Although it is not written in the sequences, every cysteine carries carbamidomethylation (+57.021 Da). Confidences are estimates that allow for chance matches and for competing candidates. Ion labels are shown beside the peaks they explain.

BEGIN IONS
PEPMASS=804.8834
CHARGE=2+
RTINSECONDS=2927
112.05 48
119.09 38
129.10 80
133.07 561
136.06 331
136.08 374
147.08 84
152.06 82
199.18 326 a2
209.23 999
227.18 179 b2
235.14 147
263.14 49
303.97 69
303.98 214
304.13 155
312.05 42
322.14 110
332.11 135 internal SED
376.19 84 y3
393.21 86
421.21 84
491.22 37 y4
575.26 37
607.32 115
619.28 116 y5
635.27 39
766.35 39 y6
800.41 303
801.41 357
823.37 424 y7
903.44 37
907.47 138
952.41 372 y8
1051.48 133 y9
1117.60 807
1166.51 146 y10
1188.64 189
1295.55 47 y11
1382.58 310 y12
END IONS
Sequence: LLSEDVEGFQDSNR
Conf.: high, 99%
Formula: C67H105N19O27
Theoretical neutral mass: 1607.7427 Da
Precursor mass error: +5.9 ppm
Matched intensity: 30%
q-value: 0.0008
Organism: Mus musculus
Observed mass: 1607.752 Da

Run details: Organism(s): Mus musculus. Proteins were proteolysed with trypsin. Fragmentation technique: HCD.